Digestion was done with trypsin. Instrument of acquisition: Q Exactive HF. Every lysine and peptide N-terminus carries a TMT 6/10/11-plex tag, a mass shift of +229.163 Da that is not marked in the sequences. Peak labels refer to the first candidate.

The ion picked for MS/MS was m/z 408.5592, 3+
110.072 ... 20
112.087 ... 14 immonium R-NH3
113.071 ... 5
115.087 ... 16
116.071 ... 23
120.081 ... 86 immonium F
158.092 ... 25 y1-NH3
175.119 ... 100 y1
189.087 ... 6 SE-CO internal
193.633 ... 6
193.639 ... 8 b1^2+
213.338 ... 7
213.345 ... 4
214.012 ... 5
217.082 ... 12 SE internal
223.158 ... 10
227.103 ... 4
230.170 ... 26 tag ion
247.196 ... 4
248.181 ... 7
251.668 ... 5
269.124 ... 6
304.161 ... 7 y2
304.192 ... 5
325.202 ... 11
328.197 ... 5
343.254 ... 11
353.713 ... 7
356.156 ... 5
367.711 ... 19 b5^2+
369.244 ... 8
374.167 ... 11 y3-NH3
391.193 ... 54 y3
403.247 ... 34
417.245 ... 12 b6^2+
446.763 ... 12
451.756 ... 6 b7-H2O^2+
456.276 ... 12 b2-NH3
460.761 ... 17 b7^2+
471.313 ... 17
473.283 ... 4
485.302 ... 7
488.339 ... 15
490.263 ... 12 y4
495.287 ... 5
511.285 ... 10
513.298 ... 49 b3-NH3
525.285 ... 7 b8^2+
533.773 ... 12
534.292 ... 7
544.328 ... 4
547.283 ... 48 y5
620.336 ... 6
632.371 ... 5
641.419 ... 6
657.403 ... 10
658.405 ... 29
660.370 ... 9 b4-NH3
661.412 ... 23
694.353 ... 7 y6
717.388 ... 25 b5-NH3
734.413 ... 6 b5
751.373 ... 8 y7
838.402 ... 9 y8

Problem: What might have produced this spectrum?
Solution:
* RSGFGVSER 99%

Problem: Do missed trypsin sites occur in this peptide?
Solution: Yes: after R1 (1 in all).

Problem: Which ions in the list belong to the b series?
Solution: b1, b5, b6, b7 and b8.